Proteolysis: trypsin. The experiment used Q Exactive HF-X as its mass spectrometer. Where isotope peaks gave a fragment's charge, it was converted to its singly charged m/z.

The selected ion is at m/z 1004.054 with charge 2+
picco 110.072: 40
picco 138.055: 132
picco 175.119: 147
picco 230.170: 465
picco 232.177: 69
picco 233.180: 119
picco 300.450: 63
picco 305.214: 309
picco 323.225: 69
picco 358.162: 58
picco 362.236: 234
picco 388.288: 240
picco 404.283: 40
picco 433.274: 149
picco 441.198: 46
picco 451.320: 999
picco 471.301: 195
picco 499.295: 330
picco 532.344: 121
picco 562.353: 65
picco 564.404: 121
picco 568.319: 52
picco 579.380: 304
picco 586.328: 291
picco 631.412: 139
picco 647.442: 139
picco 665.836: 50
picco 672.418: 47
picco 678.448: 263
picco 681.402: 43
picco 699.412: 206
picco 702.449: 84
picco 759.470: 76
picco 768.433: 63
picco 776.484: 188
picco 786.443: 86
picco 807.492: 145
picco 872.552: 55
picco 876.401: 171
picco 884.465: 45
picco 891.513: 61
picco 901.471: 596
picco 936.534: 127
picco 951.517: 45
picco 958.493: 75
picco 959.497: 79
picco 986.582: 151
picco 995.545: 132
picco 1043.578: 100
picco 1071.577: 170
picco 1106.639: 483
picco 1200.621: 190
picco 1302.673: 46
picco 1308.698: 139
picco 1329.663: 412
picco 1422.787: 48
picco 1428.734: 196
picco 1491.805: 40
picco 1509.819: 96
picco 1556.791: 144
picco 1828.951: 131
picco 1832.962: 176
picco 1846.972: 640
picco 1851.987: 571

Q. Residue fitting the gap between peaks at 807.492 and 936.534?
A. A residue mass of 129.043, that of glutamate (E), matches the observed gap of 129.042.

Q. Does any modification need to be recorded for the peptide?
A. Yes (a TMTpro tag on the N-terminus and a TMTpro tag on K13).

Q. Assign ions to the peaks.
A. y1 +K[TMTpro] at 451.320; y2 +Q at 579.380; y3 +V at 678.448; y4 +E at 807.492; y5 +E at 936.534; y7 +GL at 1106.639; y9 +SD at 1308.698; b1 +[TMTpro]-G at 362.236; b2 +H at 499.295; b3 +S at 586.328; b4 +L at 699.412; b5 +S at 786.443; b6 +D at 901.471; b7 +G at 958.493; b8 +L at 1071.577; b9 +E at 1200.621; b10 +E at 1329.663; b11 +V at 1428.734; b12 +Q at 1556.791; y2-17 at 562.353; b3-18 at 568.319; b4-18 at 681.402; b5-18 at 768.433; a2 at 471.301; a8 at 1043.578; parent-17^2 at 995.545; int. EEV at 358.162; imm(H) at 110.072; tag ion at 305.214; b7 isotope at 959.497

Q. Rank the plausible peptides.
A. [TMTpro]-GHSLSDGLEEVQK[TMTpro] 99%

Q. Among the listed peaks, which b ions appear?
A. b1, b2, b3, b4, b5, b6, b7, b8, b9, b10, b11 and b12.

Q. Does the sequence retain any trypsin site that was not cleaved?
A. None present.

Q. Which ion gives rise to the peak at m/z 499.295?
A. m/z 499.295 corresponds to b2, i.e. the first 2 residues (GH), charge 1+.